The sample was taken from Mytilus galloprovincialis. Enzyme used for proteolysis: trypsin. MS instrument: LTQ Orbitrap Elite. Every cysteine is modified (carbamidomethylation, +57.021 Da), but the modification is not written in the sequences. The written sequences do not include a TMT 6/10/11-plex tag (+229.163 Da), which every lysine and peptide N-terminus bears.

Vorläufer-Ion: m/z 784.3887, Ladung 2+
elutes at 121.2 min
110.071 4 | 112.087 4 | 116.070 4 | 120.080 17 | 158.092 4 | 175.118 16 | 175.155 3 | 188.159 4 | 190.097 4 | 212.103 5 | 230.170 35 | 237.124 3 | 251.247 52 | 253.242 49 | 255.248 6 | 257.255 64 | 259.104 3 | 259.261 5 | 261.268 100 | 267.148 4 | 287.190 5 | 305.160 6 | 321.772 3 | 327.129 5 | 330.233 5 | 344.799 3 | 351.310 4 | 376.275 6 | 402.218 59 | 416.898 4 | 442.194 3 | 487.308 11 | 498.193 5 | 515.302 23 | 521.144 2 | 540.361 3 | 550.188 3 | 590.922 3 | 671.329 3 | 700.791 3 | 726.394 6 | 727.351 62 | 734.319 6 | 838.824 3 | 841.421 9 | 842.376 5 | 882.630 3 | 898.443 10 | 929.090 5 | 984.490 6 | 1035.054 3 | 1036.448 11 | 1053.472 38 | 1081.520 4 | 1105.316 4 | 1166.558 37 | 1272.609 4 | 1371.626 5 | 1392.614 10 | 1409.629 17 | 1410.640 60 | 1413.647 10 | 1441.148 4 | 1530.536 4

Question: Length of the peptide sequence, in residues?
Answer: 12 amino acid residues.

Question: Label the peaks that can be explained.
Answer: 112.087 -> immonium R-NH3, 120.080 -> immonium F, 158.092 -> y1-NH3, 175.118 -> y1, 230.170 -> whole tag, 259.104 -> int GNS, 287.190 -> b1, 305.160 -> y2-NH3, 327.129 -> int PND, 402.218 -> b2, 487.308 -> a3, 498.193 -> int PNDGN, 515.302 -> b3, 726.394 -> b5, 727.351 -> y6, 841.421 -> b6, 842.376 -> y7, 898.443 -> b7, 1036.448 -> y9-NH3, 1053.472 -> y9, 1166.558 -> y10

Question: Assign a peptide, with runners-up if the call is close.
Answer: GDIPNDGNSFFR, probability 0.99